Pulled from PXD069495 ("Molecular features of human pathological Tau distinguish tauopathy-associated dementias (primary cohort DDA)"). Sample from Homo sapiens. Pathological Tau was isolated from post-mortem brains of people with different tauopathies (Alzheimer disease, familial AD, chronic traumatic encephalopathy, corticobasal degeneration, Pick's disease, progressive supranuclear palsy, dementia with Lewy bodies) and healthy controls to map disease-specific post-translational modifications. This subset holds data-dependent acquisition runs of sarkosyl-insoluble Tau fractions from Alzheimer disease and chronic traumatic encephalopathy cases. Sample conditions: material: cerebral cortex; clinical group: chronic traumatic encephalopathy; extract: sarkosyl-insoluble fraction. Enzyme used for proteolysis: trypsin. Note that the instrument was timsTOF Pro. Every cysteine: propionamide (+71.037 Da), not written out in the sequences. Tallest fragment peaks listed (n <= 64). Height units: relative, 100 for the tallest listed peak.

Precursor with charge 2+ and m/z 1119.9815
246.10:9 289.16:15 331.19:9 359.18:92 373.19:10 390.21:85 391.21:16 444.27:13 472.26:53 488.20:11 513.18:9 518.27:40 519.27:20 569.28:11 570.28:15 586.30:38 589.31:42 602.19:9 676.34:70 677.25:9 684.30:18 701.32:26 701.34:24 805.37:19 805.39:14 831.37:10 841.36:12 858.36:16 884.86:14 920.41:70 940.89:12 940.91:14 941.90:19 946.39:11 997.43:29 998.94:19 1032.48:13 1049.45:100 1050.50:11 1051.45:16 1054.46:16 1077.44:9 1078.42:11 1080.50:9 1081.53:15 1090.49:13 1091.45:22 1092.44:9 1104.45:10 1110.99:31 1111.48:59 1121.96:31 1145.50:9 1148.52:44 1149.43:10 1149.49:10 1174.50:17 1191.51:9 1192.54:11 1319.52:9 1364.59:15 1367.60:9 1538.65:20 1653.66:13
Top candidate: MNLLNDCSEVEDESAQTGGR, firm
Mods: only the fixed ones
Formula: C87H143N27O38S2
Matched intensity: 67%
Bonds covered: 16 of 19
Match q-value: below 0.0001
Protein match: Neurofibromin (NF1, P21359)
Location: 1111-1130
Interpreted peaks: 289.16 -> y3, 390.21 -> y4, 518.27 -> y5, 589.31 -> y6, 676.34 -> y7, 805.37 -> y8, 920.41 -> y9, 1049.45 -> y10, 1148.52 -> y11, 1364.59 -> y13, 1538.65 -> y14, 1653.66 -> y15, 940.91 -> y17²⁺, 997.43 -> y18²⁺, 1054.46 -> y19²⁺, 246.10 -> b2, 359.18 -> b3, 472.26 -> b4, 586.30 -> b5, 701.34 -> b6, 1091.45 -> b9, 373.19 -> y4-NH3, 569.28 -> b5-NH3, 684.30 -> b6-NH3, 858.36 -> b7-NH3, 1110.99 -> precursor-H2O²⁺, 1111.48 -> precursor-NH3²⁺